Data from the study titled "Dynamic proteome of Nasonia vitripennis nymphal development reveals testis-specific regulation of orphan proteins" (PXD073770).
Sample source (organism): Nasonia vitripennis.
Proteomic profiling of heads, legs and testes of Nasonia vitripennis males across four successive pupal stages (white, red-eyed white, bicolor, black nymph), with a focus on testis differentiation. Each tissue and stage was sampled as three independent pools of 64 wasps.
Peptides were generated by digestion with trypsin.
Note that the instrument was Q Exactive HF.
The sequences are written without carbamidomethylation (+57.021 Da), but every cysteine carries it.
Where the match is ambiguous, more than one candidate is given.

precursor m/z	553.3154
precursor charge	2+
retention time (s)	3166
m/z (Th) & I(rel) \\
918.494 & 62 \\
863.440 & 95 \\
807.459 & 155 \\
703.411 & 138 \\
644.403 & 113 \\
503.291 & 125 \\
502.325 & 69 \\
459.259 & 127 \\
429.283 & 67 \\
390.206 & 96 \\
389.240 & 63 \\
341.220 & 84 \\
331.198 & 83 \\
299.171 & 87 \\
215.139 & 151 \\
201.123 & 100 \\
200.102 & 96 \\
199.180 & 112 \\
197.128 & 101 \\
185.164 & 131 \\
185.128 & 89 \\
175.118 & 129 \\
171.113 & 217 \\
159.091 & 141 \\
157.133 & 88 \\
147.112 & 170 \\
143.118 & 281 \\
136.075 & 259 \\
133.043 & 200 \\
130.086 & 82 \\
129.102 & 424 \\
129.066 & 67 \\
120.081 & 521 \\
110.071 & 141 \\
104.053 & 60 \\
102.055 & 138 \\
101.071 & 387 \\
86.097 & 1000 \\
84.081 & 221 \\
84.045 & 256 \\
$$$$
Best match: VAQYAALLEK
Conf.: 0.99
Error: -1.5 ppm; Cleavages seen: 6 of 9; Precursor neutral mass: 1104.616 Da
Fragment assignments:
y1 +K: 147.112
y3 +LE: 389.240
y4 +L: 502.325
y6 +AA: 644.403
y7 +Y: 807.459
b2 +VA: 171.113
b3 +Q: 299.171
y1-H2O: 129.102
y1-NH3: 130.086
y8-NH3: 918.494
y8-H2O^2+: 459.259
a2: 143.118
immonium E-H2O: 84.045
immonium K-NH3: 84.081
immonium L/I: 86.097
immonium Q: 101.071
immonium E: 102.055
immonium Y: 136.075